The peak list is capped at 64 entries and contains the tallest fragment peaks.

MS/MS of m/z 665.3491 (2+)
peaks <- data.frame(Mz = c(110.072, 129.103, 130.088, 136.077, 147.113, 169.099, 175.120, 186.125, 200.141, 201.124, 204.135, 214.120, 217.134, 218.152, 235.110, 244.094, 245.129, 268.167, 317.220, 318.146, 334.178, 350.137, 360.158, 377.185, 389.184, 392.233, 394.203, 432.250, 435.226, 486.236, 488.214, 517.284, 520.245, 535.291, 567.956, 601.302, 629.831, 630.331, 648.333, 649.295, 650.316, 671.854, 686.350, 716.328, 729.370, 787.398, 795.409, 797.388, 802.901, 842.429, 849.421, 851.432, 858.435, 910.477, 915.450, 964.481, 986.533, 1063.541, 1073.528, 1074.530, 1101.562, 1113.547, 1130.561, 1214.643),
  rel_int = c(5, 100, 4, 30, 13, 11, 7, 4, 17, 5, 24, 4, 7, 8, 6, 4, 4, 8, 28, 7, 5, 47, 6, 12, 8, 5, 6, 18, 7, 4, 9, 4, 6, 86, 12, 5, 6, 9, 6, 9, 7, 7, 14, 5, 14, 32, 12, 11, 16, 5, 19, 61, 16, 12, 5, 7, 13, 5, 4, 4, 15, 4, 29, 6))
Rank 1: AKGYLFDPGYAK
Reliability: 99%
Modifications: none
Chemical formula: C64H92N14O17
Mass error: +5.4 ppm
Intensity explained: 43%
Cleavages seen: 9 of 11
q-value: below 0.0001
Precursor neutral mass: 1328.684 Da
Order not fixed by the main ion series: P8-Y10
Peak annotations:
129.10: y1-H2O
535.29: y5
136.08: Y immonium
1130.56: y10
200.14: b2
147.11: y1
795.41: b7
910.48: y8
797.39: y7
630.33: y11(2+)+i
389.18: int(PGYA)
218.15: y2
318.15: int(PGY)
650.32: y6
360.16: int(FDP)
629.83: y11(2+)
201.12: y2-NH3
334.18: int(GYL)
1074.53: y9+i
1073.53: y9
130.09: y1-NH3

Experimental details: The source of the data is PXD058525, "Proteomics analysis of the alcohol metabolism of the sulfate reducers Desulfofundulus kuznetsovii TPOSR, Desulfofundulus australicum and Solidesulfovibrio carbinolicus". The sample: material: cells; genotype: wild type; treatment: electron donor: ethanol; dose: 20 mM; medium: sulfate basal medium with cobalt and vitamin B12; time: mid-exponential phase. The sample was digested using trypsin. Instrument and fragmentation method: Orbitrap Exploris 480, HCD.